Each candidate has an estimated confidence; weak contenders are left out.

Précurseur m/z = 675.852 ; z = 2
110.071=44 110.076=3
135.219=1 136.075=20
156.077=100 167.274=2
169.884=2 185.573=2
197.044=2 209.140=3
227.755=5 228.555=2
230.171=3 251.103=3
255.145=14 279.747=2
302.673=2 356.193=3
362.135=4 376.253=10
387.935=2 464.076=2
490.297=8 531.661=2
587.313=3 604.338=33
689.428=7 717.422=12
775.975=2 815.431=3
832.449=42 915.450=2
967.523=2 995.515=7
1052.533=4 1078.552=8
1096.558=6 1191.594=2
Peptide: (+304.21)-ANNIDYTVH [99%]
Mods: a TMTpro tag on the N-terminus | Theoretical neutral mass: 1349.6900 Da | Intensity explained: 86% | Protein match: Tripeptidyl-peptidase 2 (TPP2, P29144) | Protein's organism: Homo sapiens | Precursor neutral mass: 1349.689 Da
Annotated peaks: 156.077 y1, 255.145 y2, 356.193 y3, 376.253 b1, 490.297 b2, 604.338 b3, 717.422 b4, 832.449 b5, 995.515 b6, 1096.558 b7, 587.313 b3-NH3, 815.431 b5-NH3, 1078.552 b7-H2O, 689.428 a4, 967.523 a6, 110.071 immonium H, 136.075 immonium Y

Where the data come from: Organism of origin: Homo sapiens. Sample conditions: material: cells. The protease used was trypsin. The technique used to fragment the peptides was HCD.